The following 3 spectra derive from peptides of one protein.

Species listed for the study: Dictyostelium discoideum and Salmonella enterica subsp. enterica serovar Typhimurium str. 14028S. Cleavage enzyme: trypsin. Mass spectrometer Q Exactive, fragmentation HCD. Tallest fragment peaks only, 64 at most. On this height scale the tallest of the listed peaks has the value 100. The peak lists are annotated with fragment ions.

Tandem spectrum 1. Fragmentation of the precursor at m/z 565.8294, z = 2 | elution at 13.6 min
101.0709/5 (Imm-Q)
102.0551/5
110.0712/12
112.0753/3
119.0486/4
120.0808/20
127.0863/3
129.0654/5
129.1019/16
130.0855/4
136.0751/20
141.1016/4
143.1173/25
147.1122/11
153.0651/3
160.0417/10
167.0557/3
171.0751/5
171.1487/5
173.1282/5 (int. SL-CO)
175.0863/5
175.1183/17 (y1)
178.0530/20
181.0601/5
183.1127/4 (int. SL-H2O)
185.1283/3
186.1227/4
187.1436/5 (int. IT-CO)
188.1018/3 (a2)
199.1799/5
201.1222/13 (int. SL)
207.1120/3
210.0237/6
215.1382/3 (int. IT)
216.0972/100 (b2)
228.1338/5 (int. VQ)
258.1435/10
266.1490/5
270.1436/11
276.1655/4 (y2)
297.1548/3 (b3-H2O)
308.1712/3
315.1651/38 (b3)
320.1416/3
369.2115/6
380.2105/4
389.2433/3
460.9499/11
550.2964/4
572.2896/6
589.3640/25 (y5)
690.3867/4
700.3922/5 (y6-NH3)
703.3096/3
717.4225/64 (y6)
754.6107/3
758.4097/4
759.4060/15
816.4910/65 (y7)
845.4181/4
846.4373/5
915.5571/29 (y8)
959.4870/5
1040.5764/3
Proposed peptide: TNVVQSLITR (99%)

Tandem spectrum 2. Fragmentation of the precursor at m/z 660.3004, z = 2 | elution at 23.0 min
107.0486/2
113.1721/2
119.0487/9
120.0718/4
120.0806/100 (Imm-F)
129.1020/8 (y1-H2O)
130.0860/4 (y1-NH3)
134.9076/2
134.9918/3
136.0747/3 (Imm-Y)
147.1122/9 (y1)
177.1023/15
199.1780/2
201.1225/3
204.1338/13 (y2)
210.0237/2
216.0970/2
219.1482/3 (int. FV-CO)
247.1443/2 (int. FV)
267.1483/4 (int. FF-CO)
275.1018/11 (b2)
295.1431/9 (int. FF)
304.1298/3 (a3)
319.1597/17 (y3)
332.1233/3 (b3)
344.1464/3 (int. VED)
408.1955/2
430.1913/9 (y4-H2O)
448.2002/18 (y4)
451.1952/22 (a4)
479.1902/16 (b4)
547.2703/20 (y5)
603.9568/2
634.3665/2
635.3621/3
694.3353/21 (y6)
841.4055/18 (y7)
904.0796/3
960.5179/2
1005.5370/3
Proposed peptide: [Gln->pyro-Glu]-QYGFFFVEDGK (99%)

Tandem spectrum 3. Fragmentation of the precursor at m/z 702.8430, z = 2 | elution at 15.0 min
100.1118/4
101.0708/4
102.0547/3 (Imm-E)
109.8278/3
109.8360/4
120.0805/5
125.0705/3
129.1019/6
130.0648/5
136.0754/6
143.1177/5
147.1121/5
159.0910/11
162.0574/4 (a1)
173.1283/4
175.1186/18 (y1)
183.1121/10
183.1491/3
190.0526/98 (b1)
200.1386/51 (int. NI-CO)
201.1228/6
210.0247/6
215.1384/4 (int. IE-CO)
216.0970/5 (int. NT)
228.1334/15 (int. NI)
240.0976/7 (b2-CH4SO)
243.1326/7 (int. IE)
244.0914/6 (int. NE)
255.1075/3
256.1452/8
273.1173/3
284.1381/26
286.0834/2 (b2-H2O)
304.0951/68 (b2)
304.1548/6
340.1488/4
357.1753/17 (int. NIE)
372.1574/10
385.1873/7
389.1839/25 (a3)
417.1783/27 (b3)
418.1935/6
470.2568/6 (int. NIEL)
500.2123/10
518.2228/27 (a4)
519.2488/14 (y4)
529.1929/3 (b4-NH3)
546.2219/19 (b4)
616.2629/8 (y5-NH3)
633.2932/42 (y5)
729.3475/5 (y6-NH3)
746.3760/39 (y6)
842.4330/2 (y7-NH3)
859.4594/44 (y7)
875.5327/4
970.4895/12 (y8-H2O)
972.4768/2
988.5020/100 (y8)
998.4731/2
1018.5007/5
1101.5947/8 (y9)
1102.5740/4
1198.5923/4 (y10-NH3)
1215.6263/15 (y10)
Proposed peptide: [Acetyl]-M[Oxidation]NIELINTNER (99%)

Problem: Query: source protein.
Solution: Phosphatidylinositol-3-phosphatase SAC1 (sac1, Q55AW9, Dictyostelium discoideum).

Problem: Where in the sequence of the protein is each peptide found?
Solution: MNIELINTNER (1-11), QYGFFFVEDGK (360-370), TNVVQSLITR (390-399).

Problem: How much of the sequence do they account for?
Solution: 32 of 581 residues; coverage 6%.